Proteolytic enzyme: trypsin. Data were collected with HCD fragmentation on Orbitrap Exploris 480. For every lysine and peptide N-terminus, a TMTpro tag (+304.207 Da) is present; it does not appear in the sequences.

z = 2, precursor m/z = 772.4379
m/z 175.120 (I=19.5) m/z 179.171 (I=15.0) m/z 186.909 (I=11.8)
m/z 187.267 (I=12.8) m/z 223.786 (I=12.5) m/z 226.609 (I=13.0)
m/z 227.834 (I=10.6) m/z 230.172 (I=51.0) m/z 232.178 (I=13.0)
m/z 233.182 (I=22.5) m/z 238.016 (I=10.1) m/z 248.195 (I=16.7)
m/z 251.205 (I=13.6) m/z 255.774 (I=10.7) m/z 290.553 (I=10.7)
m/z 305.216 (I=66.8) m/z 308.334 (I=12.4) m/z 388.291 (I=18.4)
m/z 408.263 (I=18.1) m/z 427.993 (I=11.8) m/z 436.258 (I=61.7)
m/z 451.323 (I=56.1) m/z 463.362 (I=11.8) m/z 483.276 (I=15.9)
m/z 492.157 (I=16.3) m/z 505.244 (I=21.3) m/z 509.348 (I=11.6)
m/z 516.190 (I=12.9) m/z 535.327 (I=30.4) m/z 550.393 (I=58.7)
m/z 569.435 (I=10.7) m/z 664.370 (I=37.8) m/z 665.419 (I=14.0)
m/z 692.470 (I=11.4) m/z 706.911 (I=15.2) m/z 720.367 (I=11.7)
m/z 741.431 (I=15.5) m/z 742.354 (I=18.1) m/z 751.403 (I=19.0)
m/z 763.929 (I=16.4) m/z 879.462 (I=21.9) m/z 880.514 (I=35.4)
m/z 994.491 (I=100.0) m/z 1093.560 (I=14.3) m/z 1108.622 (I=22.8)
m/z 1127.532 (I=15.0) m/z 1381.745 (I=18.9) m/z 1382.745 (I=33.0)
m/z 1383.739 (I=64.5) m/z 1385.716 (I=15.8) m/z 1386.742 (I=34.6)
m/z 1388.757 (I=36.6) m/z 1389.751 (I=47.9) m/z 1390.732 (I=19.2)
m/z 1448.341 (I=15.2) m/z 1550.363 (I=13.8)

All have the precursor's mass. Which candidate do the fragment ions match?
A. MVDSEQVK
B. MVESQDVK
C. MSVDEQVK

MVESQDVK (B). Number of matched b and y ions: 7 for A, 12 for B and 6 for C.

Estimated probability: 0.99
Peak labels: y1 451.323 | y2 550.393 | y3 665.419 | y5 880.514 | y7 1108.622 | b1 436.258 | b2 535.327 | b3 664.370 | b4 751.403 | b5 879.462 | b6 994.491 | b7 1093.560 | a1 408.263 | precursor-NH3^2 763.929 | tag ion 305.216